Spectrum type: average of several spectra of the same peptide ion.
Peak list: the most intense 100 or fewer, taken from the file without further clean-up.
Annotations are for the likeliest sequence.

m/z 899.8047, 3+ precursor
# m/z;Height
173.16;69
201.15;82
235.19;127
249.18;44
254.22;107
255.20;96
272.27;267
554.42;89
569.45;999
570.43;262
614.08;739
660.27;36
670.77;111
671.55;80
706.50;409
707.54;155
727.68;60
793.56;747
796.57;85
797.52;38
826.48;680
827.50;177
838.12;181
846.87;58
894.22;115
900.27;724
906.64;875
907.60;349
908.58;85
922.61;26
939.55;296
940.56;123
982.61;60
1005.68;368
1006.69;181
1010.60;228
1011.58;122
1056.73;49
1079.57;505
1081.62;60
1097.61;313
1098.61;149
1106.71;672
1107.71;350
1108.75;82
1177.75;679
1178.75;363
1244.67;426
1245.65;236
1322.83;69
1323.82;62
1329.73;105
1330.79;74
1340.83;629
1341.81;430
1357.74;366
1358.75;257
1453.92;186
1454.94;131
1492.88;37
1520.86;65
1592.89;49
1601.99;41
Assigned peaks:
254.22	b2-H2O or y2-H2O
272.27	y2 or b2
569.45	y5
570.43	y5 isotope
614.08	b12-H2O++
706.50	y6
707.54	y6 isotope
727.68	y13++
793.56	y7
796.57	b15++
826.48	b8
827.50	b8 isotope
838.12	b16-H2O++
846.87	b16++
894.22	precursor-H2O+++
906.64	y8
907.60	y8 isotope
922.61	b9-NH3
939.55	b9
940.56	b9 isotope
982.61	a10
1005.68	y9
1006.69	y9 isotope
1010.60	b10
1011.58	b10 isotope
1079.57	b11-H2O
1097.61	b11
1098.61	b11 isotope
1106.71	y10
1107.71	y10 isotope
1177.75	y11
1178.75	y11 isotope
1244.67	b12
1245.65	b12 isotope
1322.83	y12-H2O
1329.73	a13
1340.83	y12
1341.81	y12 isotope
1357.74	b13
1358.75	b13 isotope
1453.92	y13
1454.94	y13 isotope
1492.88	a14
1520.86	b14
Ranked matches:
1. RDADAEPALASFLYATVLSHPSLPR [almost certain, 99%]
Modifications: none; Theoretical neutral mass: 2696.3922 Da; Share of listed intensity explained: 87%

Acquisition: The sample analysed here came from Zea mays. Ions fragmented via HCD. Fragment masses are of low resolution, good to about 0.5 m/z.